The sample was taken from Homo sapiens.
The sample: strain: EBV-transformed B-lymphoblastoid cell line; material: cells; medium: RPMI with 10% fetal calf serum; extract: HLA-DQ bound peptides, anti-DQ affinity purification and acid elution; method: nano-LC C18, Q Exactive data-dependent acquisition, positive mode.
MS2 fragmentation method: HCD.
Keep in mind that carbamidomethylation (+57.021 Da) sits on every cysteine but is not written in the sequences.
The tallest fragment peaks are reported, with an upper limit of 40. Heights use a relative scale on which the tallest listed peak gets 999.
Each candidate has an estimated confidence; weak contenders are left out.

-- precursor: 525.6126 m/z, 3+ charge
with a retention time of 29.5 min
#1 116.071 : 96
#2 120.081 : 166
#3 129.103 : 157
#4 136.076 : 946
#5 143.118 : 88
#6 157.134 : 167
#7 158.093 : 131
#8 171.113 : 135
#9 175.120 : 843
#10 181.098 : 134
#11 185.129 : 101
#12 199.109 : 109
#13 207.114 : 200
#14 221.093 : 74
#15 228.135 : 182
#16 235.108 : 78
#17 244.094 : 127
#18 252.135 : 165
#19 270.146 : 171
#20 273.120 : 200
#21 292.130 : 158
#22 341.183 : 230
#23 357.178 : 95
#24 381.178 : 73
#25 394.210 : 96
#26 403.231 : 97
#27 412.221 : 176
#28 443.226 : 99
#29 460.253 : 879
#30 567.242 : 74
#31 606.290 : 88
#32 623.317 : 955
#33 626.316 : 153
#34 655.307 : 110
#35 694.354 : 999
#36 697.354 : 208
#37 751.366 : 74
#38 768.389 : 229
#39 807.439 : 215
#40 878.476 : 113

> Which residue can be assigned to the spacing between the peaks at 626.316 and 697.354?
Spacing 71.038 -> alanine (A), residue mass 71.037.

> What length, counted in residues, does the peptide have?
The peptide is 15 residues long.

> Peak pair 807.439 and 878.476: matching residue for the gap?
The separation is 71.037, consistent with alanine (A) at residue mass 71.037.

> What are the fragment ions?
Y immonium at 136.076, int GL-CO at 143.118, int AI-CO at 157.134, y1-NH3 at 158.093, int GL at 171.113, y1 at 175.120, int PT-H2O at 181.098, int AI at 185.129, int PT at 199.109, int AY-CO at 207.114, int YG at 221.093, b2 at 228.135, int AY at 235.108, int NE at 244.094, int PTA-H2O at 252.135, int PTA at 270.146, y2-NH3 at 273.120, int AYG at 292.130, int PTAA at 341.183, b3 at 357.178, y3 at 403.231, int PTAAA at 412.221, y4-NH3 at 443.226, y4 at 460.253, y5-NH3 at 606.290, y5 at 623.317, b6 at 626.316, y6 at 694.354, b7 at 697.354, b8-NH3 at 751.366, b8 at 768.389, y7 at 807.439, y8 at 878.476

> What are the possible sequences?
INEPTAAAIAYGLDR - confident

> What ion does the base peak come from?
The ion y6 gives the peak at m/z 694.354; it corresponds to the last 6 residues (AYGLDR), charge 1+.

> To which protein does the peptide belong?
Heat shock 70 kDa protein 1A (HSPA1A, P0DMV8), residues 173 to 187 (not unique: other genes encoding it, 2).

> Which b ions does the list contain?
b2, b3, b6, b7 and b8.

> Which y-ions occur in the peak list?
y1, y3, y4, y5, y6, y7 and y8.